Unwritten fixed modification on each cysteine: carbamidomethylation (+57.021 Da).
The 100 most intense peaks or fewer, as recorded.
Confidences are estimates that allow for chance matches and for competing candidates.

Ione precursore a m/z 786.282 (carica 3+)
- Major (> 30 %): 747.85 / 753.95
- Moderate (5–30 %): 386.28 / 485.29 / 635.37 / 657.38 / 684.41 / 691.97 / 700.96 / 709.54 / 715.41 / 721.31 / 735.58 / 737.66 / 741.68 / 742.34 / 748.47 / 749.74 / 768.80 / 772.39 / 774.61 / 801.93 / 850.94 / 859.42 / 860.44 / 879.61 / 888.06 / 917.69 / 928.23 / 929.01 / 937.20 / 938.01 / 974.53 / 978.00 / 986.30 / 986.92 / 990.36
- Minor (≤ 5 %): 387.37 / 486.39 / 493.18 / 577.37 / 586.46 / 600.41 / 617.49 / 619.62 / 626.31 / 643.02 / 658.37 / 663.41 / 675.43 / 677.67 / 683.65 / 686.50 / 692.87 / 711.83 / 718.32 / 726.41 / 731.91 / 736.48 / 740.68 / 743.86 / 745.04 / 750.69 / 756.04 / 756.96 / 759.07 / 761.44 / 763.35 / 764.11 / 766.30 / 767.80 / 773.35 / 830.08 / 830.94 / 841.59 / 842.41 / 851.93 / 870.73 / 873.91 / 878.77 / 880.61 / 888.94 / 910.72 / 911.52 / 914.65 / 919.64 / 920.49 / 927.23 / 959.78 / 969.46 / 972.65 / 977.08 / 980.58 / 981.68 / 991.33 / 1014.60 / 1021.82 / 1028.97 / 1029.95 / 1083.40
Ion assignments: 386.28 (y4), 485.29 (y5 +V), 600.41 (y6 +D), 657.38 (y7 +G), 772.39 (y8 +D), 859.42 (y9 +S), 990.36 (y10 +M), 748.47 (y20+++), 850.94 (b14++), 635.37 (b11-H3PO4++), 700.96 (b12-H3PO4++), 801.93 (b14-H3PO4++), 928.23 (b16-H2O++ or b16-NH3++), 937.20 (b16++ or b17-H3PO4++), 753.95 (precursor-H3PO4+++), 387.37 (y4 13C), 486.39 (y5 13C), 658.37 (y7 13C), 773.35 (y8 13C), 860.44 (y9 13C), 991.33 (y10 13C)
Interpretation: NS[+79.9663]QNSCRSS[+79.9663]GEMSDGDVPGGR
Confidence: 45%
Next best: NS[+79.9663]QNSCRS[+79.9663]SGEMSDGDVPGGR 45%
The site of the modification is ambiguous.

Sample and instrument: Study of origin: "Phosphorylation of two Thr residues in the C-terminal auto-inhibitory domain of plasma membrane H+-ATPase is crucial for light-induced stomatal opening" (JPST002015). The sample was prepared from Arabidopsis thaliana. The sample: material: guard cell protoplasts; extract: phosphopeptides (HAMMOC enrichment). Cleavage enzyme: trypsin. MS instrument: LTQ Orbitrap. Fragments were measured at unit resolution, so match them within 0.5 m/z.